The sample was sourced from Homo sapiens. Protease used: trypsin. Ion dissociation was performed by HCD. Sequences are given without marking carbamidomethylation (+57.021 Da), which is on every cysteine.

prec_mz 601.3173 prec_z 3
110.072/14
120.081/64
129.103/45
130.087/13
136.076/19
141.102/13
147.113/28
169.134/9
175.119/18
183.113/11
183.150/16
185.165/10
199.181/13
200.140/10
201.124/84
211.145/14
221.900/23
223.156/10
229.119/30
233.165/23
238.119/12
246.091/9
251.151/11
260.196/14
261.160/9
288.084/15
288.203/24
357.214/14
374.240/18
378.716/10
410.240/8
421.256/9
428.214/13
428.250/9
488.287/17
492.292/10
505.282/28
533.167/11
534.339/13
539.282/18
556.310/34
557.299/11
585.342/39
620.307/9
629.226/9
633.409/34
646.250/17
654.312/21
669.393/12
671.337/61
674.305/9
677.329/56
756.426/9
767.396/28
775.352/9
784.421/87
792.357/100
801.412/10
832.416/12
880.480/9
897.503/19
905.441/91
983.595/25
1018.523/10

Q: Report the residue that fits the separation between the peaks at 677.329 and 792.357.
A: Observed 115.028, residue mass 115.027, matched to aspartate (D).

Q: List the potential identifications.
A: DLKAENLLLDGDMNIK 99%

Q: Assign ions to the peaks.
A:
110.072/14 ?
120.081/64 ?
129.103/45 y1-H2O
130.087/13 y1-NH3
136.076/19 ?
141.102/13 ?
147.113/28 y1
169.134/9 ?
175.119/18 ?
183.113/11 ?
183.150/16 ?
185.165/10 ?
199.181/13 ?
200.140/10 internal KA
201.124/84 a2
211.145/14 ?
221.900/23 ?
223.156/10 ?
229.119/30 b2
233.165/23 ?
238.119/12 ?
246.091/9 internal MN
251.151/11 ?
260.196/14 y2
261.160/9 ?
288.084/15 internal DGD
288.203/24 ?
357.214/14 b3
374.240/18 y3
378.716/10 ?
410.240/8 b4-H2O
421.256/9 ?
428.214/13 internal AENL
428.250/9 b4
488.287/17 ?
492.292/10 ?
505.282/28 y4
533.167/11 ?
534.339/13 ?
539.282/18 b5-H2O
556.310/34 ?
557.299/11 b5
585.342/39 ?
620.307/9 y5
629.226/9 ?
633.409/34 ?
646.250/17 ?
654.312/21 b6-NH3
669.393/12 ?
671.337/61 b6
674.305/9 ?
677.329/56 y6
756.426/9 a7
767.396/28 b7-NH3
775.352/9 ?
784.421/87 b7
792.357/100 y7
801.412/10 ?
832.416/12 ?
880.480/9 b8-NH3
897.503/19 b8
905.441/91 y8
983.595/25 ?
1018.523/10 y9

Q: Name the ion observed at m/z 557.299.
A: m/z 557.299 is b5: the first 5 residues (DLKAE), charge 1+.